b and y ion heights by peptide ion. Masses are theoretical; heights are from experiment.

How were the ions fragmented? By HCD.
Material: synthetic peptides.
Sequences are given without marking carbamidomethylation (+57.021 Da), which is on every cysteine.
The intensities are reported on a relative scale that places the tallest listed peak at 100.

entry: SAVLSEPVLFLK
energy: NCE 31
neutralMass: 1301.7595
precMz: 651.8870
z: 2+
mz_values: [147.113,159.076,258.145,260.197,358.739,371.229,407.265,458.261,520.349,572.852,587.304,608.371,619.418,716.471,845.513,932.545,1045.629,1144.698]
intensity_values: [9,57,100,17,7,25,28,5,16,2,3,2,1,69,11,71,63,4]
ion: ["y1","b2","b3","y2","y6(2+)","b4","y3","b5","y4","y10(2+)","b6","y11(2+)","y5","y6","y7","y8","y9","y10"]

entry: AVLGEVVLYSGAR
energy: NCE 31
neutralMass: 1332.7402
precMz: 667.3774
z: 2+
mz_values: [171.113,175.119,246.156,284.197,303.178,341.218,390.210,470.261,497.272,553.273,569.329,666.357,765.425,781.482,864.494,993.536,1031.577,1050.558,1088.599,1163.642]
intensity_values: [97,37,4,15,11,15,23,32,6,59,2,100,79,8,60,15,1,93,3,38]
ion: ["b2","y1","y2","b3","y3","b4","y4","b5","y9(2+)","y5","b6","y6","y7","b8","y8","y9","b10","y10","b11","y11"]

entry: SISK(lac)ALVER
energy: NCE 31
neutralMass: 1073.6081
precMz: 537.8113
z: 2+
mz_values: [175.119,201.123,288.155,294.179,304.162,394.237,403.230,437.753,488.271,494.295,516.314,559.309,587.351,787.467,874.499]
intensity_values: [72,100,57,1,24,4,27,5,3,11,42,3,86,9,62]
ion: ["y1","b2","b3","y5(2+)","y2","y6(2+)","y3","y7(2+)","b4","y8(2+)","y4","b5","y5","y6","y7"]

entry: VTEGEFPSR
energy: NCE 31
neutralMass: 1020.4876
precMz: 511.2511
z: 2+
mz_values: [175.119,201.123,262.151,330.166,359.204,461.717,506.272,663.298,692.336,821.379,922.427]
intensity_values: [100,30,13,9,21,19,12,2,30,28,10]
ion: ["y1","b2","y2","b3","y3","y8(2+)","y4","b6","y6","y7","y8"]

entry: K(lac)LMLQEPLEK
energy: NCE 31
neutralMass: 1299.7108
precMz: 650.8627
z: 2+
mz_values: [147.113,276.155,314.207,389.239,445.248,486.292,513.289,558.332,615.335,686.391,743.393,815.433,856.477,987.518,1025.570,1100.602]
intensity_values: [30,17,56,4,50,70,17,3,25,5,25,5,39,100,1,19]
ion: ["y1","y2","b2","y3","b3","y4","b8(2+)","b4","y5","b5","y6","b6","y7","y8","b8","y9"]

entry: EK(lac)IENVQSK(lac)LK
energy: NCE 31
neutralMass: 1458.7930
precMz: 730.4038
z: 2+
mz_values: [147.113,260.197,330.166,393.206,443.250,460.313,547.345,565.824,572.293,675.404,686.336,774.472,785.404,888.515,1017.557,1130.642,1313.695]
intensity_values: [80,33,100,5,33,18,43,1,11,52,48,16,23,41,96,72,2]
ion: ["y1","y2","b2","b6(2+)","b3","y3","y4","y9(2+)","b4","y5","b5","y6","b6","y7","y8","y9","b10"]

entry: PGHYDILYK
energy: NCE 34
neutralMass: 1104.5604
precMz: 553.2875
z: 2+
mz_values: [147.113,155.081,285.619,292.140,310.176,342.161,423.260,455.204,476.250,504.761,536.344,570.231,651.371,683.315,796.399,814.435,951.493,959.462,1008.515]
intensity_values: [100,20,2,16,38,2,8,5,28,15,8,24,10,24,18,23,5,2,10]
ion: ["y1","b2","b5(2+)","b3","y2","b6(2+)","y3","b4","y7(2+)","y8(2+)","y4","b5","y5","b6","b7","y6","y7","b8","y8"]

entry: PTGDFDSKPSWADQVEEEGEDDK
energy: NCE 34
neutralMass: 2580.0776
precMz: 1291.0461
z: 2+
mz_values: [147.113,199.108,256.129,262.140,371.156,377.167,518.225,563.231,633.251,692.273,821.316,848.378,950.359,1049.427,1160.480,1177.485,1218.543,1292.512,1363.550,1549.629,1733.714]
intensity_values: [20,19,15,31,66,30,22,85,77,25,44,100,52,26,21,30,16,17,25,16,96]
ion: ["y1","b2","b3","y2","b4","y3","b5","y5","b6","y6","y7","b8","y8","y9","b21(2+)","y10","b11","y11","y12","y13","y15"]

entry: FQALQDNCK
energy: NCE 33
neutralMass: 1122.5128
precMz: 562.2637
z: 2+
mz_values: [147.113,276.134,307.143,332.640,347.171,389.182,421.186,460.255,536.213,664.272,777.356,848.393,976.452]
intensity_values: [9,59,18,2,26,2,25,1,27,25,31,100,3]
ion: ["y1","b2","y2","y5(2+)","b3","y6(2+)","y3","b4","y4","y5","y6","y7","y8"]

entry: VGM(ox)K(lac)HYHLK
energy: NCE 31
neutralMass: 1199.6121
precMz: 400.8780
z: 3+
mz_values: [147.113,157.097,260.197,280.663,349.193,397.256,449.251,471.219,522.768,527.761,551.279,560.319,641.308,697.378,897.494]
intensity_values: [37,27,17,2,4,8,11,18,7,4,100,19,7,9,6]
ion: ["y1","b2","y2","y4(2+)","y5(2+)","y3","y6(2+)","b7(2+)","y7(2+)","b8(2+)","y8(2+)","y4","b5","y5","y6"]

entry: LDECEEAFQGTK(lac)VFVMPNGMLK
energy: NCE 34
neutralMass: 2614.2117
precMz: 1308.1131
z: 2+
mz_values: [147.113,229.118,260.197,358.161,391.237,448.259,562.302,659.354,790.395,889.463,1036.532,1135.600,1335.716,1493.786,1621.844]
intensity_values: [8,10,4,4,4,12,6,100,52,12,26,14,6,18,4]
ion: ["y1","b2","y2","b3","y3","y4","y5","y6","y7","y8","y9","y10","y11","y13","y14"]

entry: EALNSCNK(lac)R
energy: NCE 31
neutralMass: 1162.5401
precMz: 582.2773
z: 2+
mz_values: [175.119,201.087,314.171,368.674,375.235,425.695,428.214,489.278,515.246,517.756,675.277,736.341]
intensity_values: [39,100,13,3,17,3,2,43,2,1,1,1]
ion: ["y1","b2","b3","y5(2+)","y2","y6(2+)","b4","y3","b5","y8(2+)","b6","y5"]